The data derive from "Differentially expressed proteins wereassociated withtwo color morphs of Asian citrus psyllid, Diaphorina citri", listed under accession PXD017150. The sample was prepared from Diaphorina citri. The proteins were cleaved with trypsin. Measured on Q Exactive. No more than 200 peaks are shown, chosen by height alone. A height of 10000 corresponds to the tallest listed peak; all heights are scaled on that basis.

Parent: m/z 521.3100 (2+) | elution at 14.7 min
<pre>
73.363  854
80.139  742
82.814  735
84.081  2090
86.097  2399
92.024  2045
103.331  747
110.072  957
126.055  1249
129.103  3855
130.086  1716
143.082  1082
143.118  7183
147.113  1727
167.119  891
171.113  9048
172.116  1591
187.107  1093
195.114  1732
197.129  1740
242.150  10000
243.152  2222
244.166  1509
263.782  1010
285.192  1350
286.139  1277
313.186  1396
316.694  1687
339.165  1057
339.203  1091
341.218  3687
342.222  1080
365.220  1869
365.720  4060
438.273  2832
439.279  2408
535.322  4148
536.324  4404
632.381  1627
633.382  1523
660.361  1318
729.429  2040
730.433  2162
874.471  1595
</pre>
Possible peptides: {"VAAAPPPPPPK": "near certain, 99%"}
Precursor error: +3.4 ppm
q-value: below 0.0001
Source protein: Dihydrolipoamide acetyltransferase component of pyruvate dehydrogenase complex (LOC103512808, A0A3Q0J0I9)
Location: 179-189
Protein's organism: Diaphorina citri
Residues whose order the peaks leave open: V1-A2
Fragment assignments: 147.113 = y1, 244.166 = y2, 341.218 = y3, 438.273 = y4, 535.322 = y5, 632.381 = y6, 316.694 = y6(2+), 729.429 = y7, 365.220 = y7(2+), 171.113 = b2, 242.150 = b3, 313.186 = b4, 129.103 = y1-18, 130.086 = y1-17, 143.118 = a2, 285.192 = a4, 143.082 = internal AA, 167.119 = internal PP-28, 195.114 = internal PP, 84.081 = immonium K-17, 172.116 = b2 13C, 243.152 = b3 13C, 342.222 = y3 13C